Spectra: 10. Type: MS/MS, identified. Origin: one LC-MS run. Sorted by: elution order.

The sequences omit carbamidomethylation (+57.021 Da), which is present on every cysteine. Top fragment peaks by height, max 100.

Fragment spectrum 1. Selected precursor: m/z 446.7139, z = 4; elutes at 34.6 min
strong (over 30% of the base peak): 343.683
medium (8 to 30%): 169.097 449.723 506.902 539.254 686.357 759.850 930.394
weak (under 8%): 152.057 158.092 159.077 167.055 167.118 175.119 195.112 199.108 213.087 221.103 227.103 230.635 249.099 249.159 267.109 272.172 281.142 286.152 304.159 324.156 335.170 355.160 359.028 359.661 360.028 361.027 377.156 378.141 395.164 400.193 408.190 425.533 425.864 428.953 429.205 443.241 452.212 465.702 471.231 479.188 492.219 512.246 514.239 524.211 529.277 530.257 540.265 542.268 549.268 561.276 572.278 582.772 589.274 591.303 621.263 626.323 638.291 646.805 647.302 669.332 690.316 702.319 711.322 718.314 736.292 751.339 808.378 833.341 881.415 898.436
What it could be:
#1 APPPEQHEPDPERER (0.99)
Mods: none
Measured neutral mass: 1782.826 Da
Labelled peaks: 158.092 y1-NH3, 167.118 internal-PP-CO, 169.097 b2, 175.119 y1, 195.112 internal-PP, 199.108 internal-PE-CO, 213.087 internal-PD, 227.103 internal-PE, 230.635 y3^2, 249.099 internal-HE-H2O, 267.109 internal-HE, 286.152 y2-H2O, 304.159 y2, 324.156 internal-PPE, 335.170 y5-NH3^2, 343.683 y5^2, 355.160 internal-PEQ, 428.953 y14^4, 429.205 y14^4 isotope, 449.723 y7^2, 452.212 internal-PPEQ, 479.188 internal-HEPD, 492.219 internal-PEQH, 506.902 y12^3, 512.246 internal-PERE, 514.239 y8^2, 524.211 internal-EQHE, 539.254 y13^3, 549.268 internal-PPPEQ, 572.278 y4-NH3, 582.772 y9^2, 589.274 internal-PPEQH, 621.263 internal-PEQHE, 638.291 y10-NH3^2, 646.805 y10^2, 647.302 y10^2 isotope, 669.332 y5-NH3, 686.357 y5, 702.319 y11-H2O^2, 711.322 y11^2, 718.314 internal-PPEQHE, 751.339 y12-NH3^2, 759.850 y12^2, 808.378 y13^2, 881.415 y7-NH3, 898.436 y7

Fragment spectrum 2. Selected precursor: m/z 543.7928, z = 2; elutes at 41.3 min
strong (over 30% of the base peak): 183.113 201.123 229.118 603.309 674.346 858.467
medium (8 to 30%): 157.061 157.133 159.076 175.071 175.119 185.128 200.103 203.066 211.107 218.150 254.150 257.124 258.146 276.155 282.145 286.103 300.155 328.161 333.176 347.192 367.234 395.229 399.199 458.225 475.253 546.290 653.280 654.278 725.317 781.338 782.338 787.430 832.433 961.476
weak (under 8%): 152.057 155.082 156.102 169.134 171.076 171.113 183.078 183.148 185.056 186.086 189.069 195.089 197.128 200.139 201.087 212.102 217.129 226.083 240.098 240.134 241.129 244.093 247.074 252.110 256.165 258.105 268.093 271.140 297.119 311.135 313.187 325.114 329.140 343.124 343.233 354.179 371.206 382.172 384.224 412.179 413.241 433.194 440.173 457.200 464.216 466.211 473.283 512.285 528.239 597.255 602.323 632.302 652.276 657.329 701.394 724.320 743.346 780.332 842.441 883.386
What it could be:
#1 EVALAGAQAEK (0.99)
Mods: none
Measured neutral mass: 1085.571 Da
Labelled peaks: 157.133 internal-AL-CO, 171.113 internal-VA, 183.078 internal-AE-H2O, 185.128 internal-AL, 200.103 internal-AQ, 201.087 internal-AE, 201.123 a2, 211.107 b2-H2O, 229.118 b2, 256.165 internal-ALA, 257.124 internal-GAQ, 258.146 y2-H2O, 271.140 internal-AQA, 276.155 y2, 282.145 b3-H2O, 300.155 b3, 313.187 internal-ALAG, 328.161 internal-AGAQ, 347.192 y3, 395.229 b4-H2O, 413.241 b4, 458.225 y4-NH3, 475.253 y4, 546.290 y5, 603.309 y6, 674.346 y7, 787.430 y8, 858.467 y9
Another precursor seems to contribute: DSTGAGMMDAK, charge 2, m/z 542.23; its peaks: 203.066 b2, 218.150 y2, 333.176 y3, 464.216 y4, 652.276 y6, 780.332 y8

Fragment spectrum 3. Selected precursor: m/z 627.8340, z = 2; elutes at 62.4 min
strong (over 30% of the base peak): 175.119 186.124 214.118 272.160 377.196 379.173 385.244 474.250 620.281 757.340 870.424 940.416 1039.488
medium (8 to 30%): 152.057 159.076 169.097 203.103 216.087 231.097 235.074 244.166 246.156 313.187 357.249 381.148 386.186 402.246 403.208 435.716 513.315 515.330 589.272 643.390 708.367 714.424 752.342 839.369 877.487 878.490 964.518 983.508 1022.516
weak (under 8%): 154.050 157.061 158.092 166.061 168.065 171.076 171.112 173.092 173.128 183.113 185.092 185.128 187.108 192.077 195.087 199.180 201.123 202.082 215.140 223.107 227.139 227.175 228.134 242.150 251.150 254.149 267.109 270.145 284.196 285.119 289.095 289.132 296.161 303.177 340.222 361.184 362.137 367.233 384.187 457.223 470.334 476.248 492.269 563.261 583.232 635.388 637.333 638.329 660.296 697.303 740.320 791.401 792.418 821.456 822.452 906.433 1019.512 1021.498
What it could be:
#1 TGILIHGADAMR (0.99)
Mods: none
Measured neutral mass: 1253.653 Da
Labelled peaks: 158.092 y1-NH3, 159.076 b2, 175.119 y1, 244.166 a3, 254.149 b3-H2O, 272.160 b3, 284.196 internal-GIL, 289.132 y2-NH3, 357.249 a4, 367.233 b4-H2O, 377.196 y3, 379.173 y7^2, 381.148 internal-HGAD, 385.244 b4, 435.716 y8^2, 563.261 y5, 620.281 y6, 635.388 b6, 740.320 y7-NH3, 757.340 y7, 870.424 y8, 983.508 y9
Another precursor seems to contribute: AGCSYAQLVQR, charge 2, m/z 626.81; its peaks: 289.095 b3, 303.177 y2, 402.246 y3, 515.330 y4, 643.390 y5, 714.424 y6, 877.487 y7, 964.518 y8

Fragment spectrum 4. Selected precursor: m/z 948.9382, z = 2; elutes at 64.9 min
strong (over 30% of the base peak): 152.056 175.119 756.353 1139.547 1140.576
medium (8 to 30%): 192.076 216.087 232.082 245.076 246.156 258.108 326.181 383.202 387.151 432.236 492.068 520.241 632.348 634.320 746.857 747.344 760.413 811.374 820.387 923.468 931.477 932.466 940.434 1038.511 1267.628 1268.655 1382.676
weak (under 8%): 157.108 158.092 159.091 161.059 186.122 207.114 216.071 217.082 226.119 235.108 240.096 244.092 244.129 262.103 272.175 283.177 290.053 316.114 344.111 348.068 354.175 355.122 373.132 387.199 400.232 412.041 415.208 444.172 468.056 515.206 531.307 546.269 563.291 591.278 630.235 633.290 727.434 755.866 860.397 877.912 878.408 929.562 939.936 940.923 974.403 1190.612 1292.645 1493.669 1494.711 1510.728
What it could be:
#1 AADEQDKTDYQTVWAR (0.99)
Mods: none
Measured neutral mass: 1895.862 Da
Labelled peaks: 157.108 y1-H2O, 158.092 y1-NH3, 159.091 Imm-W, 175.119 y1, 217.082 internal-TD, 240.096 b3-H2O, 244.092 internal-QD, 244.129 internal-DK, 245.076 internal-DE, 246.156 y2, 258.108 b3, 316.114 internal-ADE, 355.122 internal-DEQ-H2O, 373.132 internal-DEQ, 387.151 b4, 387.199 internal-TVW, 415.208 y3-NH3, 432.236 y3, 444.172 internal-ADEQ, 515.206 b5, 531.307 y4, 630.235 b6, 632.348 y5, 634.320 y10^2, 746.857 y12-H2O^2, 747.344 y12-NH3^2, 755.866 y12^2, 760.413 y6, 811.374 y13-H2O^2, 820.387 y13^2, 877.912 y14^2, 878.408 y14^2 isotope, 923.468 y7, 939.936 parent-H2O^2, 940.434 parent-NH3^2, 974.403 b9, 1038.511 y8, 1139.547 y9, 1267.628 y10, 1382.676 y11, 1510.728 y12

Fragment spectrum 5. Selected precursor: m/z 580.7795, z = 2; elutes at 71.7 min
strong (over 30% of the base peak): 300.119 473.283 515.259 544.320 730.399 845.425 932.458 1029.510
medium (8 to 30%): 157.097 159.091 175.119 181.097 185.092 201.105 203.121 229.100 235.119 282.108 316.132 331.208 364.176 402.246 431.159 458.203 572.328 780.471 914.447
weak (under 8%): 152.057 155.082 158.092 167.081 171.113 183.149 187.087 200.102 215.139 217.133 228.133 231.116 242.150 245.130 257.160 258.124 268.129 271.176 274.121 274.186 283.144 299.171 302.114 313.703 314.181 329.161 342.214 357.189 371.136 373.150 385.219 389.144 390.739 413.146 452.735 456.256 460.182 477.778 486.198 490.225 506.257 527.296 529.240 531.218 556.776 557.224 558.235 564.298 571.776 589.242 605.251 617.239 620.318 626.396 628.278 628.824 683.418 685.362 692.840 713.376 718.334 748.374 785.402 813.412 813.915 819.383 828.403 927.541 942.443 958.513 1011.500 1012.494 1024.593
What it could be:
#1 MPSDWAAAGVR (0.99)
Mods: none
Measured neutral mass: 1159.544 Da
Labelled peaks: 157.097 internal-GV, 158.092 y1-NH3, 159.091 Imm-W, 167.081 internal-PS-H2O, 175.119 y1, 185.092 internal-PS, 200.102 internal-AAG, 201.105 a2, 228.133 internal-AGV, 229.100 b2, 257.160 y2-NH3, 258.124 internal-WA, 274.186 y2, 282.108 internal-PSD-H2O, 299.171 internal-AAGV, 300.119 internal-PSD, 302.114 internal-DW, 314.181 y3-NH3, 316.132 b3, 329.161 internal-WAA, 331.208 y3, 357.189 y7-NH3^2, 371.136 internal-SDW-H2O, 373.150 internal-DWA, 385.219 y4-NH3, 389.144 internal-SDW, 402.246 y4, 413.146 b4-H2O, 431.159 b4, 456.256 y5-NH3, 460.182 internal-SDWA, 473.283 y5, 486.198 internal-PSDW, 506.257 y10-H2O^2, 515.259 y10^2, 527.296 y6-NH3, 544.320 y6, 571.776 parent-H2O^2, 589.242 a5, 617.239 b5, 713.376 y7-NH3, 730.399 y7, 828.403 y8-NH3, 845.425 y8, 914.447 y9-H2O, 932.458 y9, 1011.500 y10-H2O, 1012.494 y10-H2O isotope, 1029.510 y10

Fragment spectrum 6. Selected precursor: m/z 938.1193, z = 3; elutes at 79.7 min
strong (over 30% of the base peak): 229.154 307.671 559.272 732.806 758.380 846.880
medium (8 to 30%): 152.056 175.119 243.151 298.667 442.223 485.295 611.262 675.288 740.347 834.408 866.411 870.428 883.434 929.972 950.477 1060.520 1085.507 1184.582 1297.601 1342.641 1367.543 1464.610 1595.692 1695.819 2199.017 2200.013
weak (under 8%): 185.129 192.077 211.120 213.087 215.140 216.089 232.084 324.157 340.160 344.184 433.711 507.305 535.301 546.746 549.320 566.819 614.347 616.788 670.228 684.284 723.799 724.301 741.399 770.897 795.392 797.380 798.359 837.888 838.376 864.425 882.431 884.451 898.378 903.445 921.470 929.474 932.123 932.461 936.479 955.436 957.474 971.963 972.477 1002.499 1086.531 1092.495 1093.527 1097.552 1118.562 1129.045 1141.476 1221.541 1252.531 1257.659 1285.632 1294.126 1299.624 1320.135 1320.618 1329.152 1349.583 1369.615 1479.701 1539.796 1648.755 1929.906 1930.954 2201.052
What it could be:
#1 AREAEALESQPDLGLDAYPGDEPGRR (0.90)
Mods: none
Measured neutral mass: 2811.336 Da
Labelled peaks: 175.119 y1, 211.120 b2-NH3, 243.151 y4^2, 298.667 y5-H2O^2, 307.671 y5^2, 340.160 b3-NH3, 433.711 y8-NH3^2, 442.223 y8^2, 485.295 y4, 559.272 y10^2, 616.788 y11^2, 741.399 b7, 758.380 y14^2, 864.425 y16^2, 866.411 y8-NH3, 870.428 b8, 883.434 y8, 929.474 a9, 932.123 parent-H2O^3, 957.474 b9, 971.963 y18^2, 1085.507 b10, 1297.601 b12, 1695.819 b16, 1929.906 b18, 2199.017 b21, 2200.013 b21 isotope

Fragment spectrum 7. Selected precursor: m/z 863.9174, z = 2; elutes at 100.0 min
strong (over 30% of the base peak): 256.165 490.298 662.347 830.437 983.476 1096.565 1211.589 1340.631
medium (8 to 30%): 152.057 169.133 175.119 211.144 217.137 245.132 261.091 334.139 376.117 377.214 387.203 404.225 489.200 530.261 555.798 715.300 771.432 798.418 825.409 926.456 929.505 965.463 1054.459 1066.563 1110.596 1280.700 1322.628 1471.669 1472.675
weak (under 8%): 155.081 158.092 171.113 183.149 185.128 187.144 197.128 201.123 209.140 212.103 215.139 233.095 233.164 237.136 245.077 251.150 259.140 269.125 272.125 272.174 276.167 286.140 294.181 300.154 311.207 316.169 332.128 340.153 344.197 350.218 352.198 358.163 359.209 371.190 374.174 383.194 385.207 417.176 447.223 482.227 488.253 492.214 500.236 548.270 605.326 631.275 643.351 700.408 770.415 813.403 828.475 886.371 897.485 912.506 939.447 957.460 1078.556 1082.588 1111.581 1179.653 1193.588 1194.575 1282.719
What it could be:
#1 AALMEDLGTYGDITTR (0.99)
Mods: none
Measured neutral mass: 1725.820 Da
Labelled peaks: 158.092 y1-NH3, 171.113 internal-LG, 175.119 y1, 185.128 internal-AL, 187.144 internal-IT-CO, 197.128 internal-IT-H2O, 215.139 internal-IT, 217.137 internal-LM-CO, 233.095 internal-ME-CO, 245.077 internal-ED, 245.132 internal-LM, 256.165 b3, 259.140 y2-NH3, 261.091 internal-ME, 276.167 y2, 286.140 internal-DLG, 316.169 internal-ALM, 358.163 internal-EDL, 359.209 a4, 374.174 internal-LME, 376.117 internal-MED, 377.214 y3, 387.203 b4, 489.200 internal-LMED, 490.298 y4, 605.326 y5, 631.275 b6, 662.347 y6, 825.409 y7, 926.456 y8, 965.463 y9-H2O, 983.476 y9, 1078.556 y10-H2O, 1096.565 y10, 1193.588 y11-H2O, 1211.589 y11, 1322.628 y12-H2O, 1340.631 y12, 1471.669 y13, 1472.675 y13 isotope

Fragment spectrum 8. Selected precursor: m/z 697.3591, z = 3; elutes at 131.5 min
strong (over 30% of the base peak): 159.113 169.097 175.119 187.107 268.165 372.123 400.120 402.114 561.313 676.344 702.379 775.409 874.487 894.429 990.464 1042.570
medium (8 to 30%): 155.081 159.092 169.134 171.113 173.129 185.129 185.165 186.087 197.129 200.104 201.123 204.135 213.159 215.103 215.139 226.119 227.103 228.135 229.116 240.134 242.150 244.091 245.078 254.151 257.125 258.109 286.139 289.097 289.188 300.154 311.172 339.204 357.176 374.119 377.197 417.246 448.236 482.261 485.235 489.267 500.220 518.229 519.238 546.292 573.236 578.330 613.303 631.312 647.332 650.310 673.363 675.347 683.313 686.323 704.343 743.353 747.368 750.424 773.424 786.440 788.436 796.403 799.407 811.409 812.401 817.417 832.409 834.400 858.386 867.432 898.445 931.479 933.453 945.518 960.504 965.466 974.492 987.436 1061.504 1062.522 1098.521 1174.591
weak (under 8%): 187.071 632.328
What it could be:
#1 SVSMADLIVLAGCAGVEQAAK (0.99)
Mods: only the fixed ones
Measured neutral mass: 2089.055 Da
Labelled peaks: 159.113 a2, 169.097 b2-H2O, 187.107 b2, 201.123 y2-NH3, 228.135 internal-AGV, 242.150 internal-LAG, 286.139 internal-GVE, 289.097 internal-AGC, 289.188 y3, 300.154 internal-ADL, 357.176 internal-VEQ, 417.246 y4, 546.292 y5, 573.236 b6-H2O, 686.323 b7-H2O, 702.379 y7, 750.424 y15^2, 773.424 y8, 799.407 b8-H2O, 817.417 b8, 933.453 y9, 990.464 y10, 1061.504 y11, 1174.591 y12
Another precursor seems to contribute: TPENSTLDEMDALWNEVK, charge 3, m/z 697.99; its peaks: 489.267 y4, 675.347 y5, 788.436 y6, 858.386 b8, 974.492 y8

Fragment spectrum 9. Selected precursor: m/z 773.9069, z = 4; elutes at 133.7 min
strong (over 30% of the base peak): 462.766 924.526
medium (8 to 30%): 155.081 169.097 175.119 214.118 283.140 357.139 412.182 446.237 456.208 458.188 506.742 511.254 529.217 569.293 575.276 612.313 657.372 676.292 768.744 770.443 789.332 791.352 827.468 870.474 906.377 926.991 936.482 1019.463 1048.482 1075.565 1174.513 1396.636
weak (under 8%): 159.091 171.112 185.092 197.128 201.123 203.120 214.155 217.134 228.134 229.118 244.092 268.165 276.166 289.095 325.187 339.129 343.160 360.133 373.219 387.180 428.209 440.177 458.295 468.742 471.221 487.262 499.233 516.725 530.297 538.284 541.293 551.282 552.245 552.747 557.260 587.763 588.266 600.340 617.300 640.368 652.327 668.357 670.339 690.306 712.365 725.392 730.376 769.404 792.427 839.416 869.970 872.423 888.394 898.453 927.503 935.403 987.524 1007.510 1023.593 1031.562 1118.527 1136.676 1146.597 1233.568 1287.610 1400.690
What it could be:
#1 DPSSAAFPVCAALITPGSDVLVPGIGLNPTR (0.99)
Mods: only the fixed ones
Measured neutral mass: 3091.598 Da
Labelled peaks: 175.119 y1, 185.092 a2, 228.134 internal-GIG, 268.165 internal-PGI, 276.166 y2, 325.187 internal-LNP, 343.160 internal-PSSA, 357.139 internal-PGSD, 373.219 y3, 440.177 b5-H2O, 456.208 internal-PGSDV, 458.188 b5, 462.766 y9^2, 487.262 y4, 499.233 internal-PVCAA, 569.293 internal-PGSDVL, 600.340 y5, 612.313 internal-PVCAAL, 657.372 y6, 676.292 b7, 769.404 parent-H2O^4, 827.468 y8, 924.526 y9, 1023.593 y10, 1136.676 y11, 1174.513 b12, 1287.610 b13, 1400.690 b14
Another precursor seems to contribute: ATLEMALMGDGVPANEVYDVLDTDEGVDR, charge 4, m/z 774.61; its peaks: 446.237 y4, 575.276 y5, 617.300 b6, 690.306 y6, 730.376 b7, 791.352 y7, 906.377 y8, 1019.463 y9, 1118.527 y10

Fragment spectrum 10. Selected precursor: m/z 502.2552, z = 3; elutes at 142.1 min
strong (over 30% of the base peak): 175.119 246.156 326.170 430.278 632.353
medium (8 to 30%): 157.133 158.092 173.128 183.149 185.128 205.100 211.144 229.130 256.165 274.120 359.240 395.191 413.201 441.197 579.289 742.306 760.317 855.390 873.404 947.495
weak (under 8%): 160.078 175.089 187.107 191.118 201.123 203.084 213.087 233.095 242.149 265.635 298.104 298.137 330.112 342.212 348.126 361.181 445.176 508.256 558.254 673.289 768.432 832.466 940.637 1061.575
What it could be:
#1 MTDPIDSLMAALAR (0.99)
Mods: none
Measured neutral mass: 1503.744 Da
Labelled peaks: 157.133 internal-AL-CO, 158.092 y1-NH3, 173.128 internal-SL-CO, 175.089 internal-MA-CO, 175.119 y1, 183.149 internal-PI-CO, 185.128 internal-AL, 201.123 internal-SL, 203.084 internal-MA, 205.100 a2, 211.144 internal-PI, 213.087 internal-DP, 229.130 y2-NH3, 233.095 b2, 246.156 y2, 256.165 internal-AAL, 274.120 internal-MAA, 326.170 internal-DPI, 330.112 b3-H2O, 342.212 y3-NH3, 348.126 b3, 359.240 y3, 413.201 internal-PIDS, 430.278 y4, 441.197 internal-DPID, 445.176 b4, 558.254 b5, 632.353 y6, 673.289 b6, 742.306 b7-H2O, 760.317 b7, 832.466 y8, 855.390 b8-H2O, 873.404 b8, 947.495 y9

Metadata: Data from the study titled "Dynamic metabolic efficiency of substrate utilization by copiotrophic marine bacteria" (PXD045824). The study's record names Alteromonas macleodii and Ruegeria pomeroyi DSS-3. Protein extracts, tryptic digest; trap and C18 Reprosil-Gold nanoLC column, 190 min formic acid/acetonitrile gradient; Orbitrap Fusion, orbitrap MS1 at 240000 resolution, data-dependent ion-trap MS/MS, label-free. Recorded for this sample: strain: DSS-3; material: cells; medium: glucose + acetate. Digest: trypsin. Instrument for these spectra: Orbitrap Fusion.